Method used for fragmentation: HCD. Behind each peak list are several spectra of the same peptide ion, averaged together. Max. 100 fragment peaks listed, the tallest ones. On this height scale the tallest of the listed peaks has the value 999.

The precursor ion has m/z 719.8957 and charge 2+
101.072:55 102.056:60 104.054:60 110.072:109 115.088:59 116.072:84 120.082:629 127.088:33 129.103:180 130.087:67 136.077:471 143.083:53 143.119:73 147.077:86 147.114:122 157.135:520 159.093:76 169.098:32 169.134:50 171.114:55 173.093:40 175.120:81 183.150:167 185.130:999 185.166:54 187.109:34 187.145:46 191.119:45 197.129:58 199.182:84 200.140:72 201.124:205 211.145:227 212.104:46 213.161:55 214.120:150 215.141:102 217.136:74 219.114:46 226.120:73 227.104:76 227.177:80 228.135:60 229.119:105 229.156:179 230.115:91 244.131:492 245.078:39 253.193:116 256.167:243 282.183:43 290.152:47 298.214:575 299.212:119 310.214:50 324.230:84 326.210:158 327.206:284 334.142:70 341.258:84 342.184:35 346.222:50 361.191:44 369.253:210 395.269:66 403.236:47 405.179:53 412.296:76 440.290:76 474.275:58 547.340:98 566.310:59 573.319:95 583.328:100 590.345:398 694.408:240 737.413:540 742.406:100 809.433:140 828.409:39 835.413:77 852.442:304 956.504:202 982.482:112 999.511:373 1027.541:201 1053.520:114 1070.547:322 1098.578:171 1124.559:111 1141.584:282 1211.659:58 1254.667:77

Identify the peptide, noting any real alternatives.
1. ALLAAFDFPFR(carb)K, 99%

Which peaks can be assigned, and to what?
185.13 = b2; 120.08 = immonium F; 298.21 = b3; 737.41 = y5; 157.14 = a2; 590.35 = y4; 999.51 = y7; 1070.55 = y8; 852.44 = y6; 1141.58 = y9; 256.17 = int LAA; 369.25 = b4; 129.10 = y1-H2O; 147.11 = y1; 1053.52 = y8-NH3; 982.48 = y7-NH3; 1124.56 = y9-NH3; 573.32 = y4-NH3; 199.18 = int LL-CO; 341.26 = a4; 227.18 = int LL; 835.41 = y6-NH3; 1254.67 = y10; 440.29 = b5; 412.30 = a5; 334.14 = int AFD; 130.09 = y1-NH3; 115.09 = int AA-CO; 405.18 = int AAFD; 143.08 = int AA; 346.22 = y2; 290.15 = int AAF; 403.24 = int LAAF; 219.11 = int AF; 191.12 = int AF-CO

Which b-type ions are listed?
b2, b3, b4 and b5.

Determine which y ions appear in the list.
y1, y2, y4, y5, y6, y7, y8, y9 and y10.

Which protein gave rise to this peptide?
Large ribosomal subunit protein uL5 (rplE, P62399), residues 168 to 179.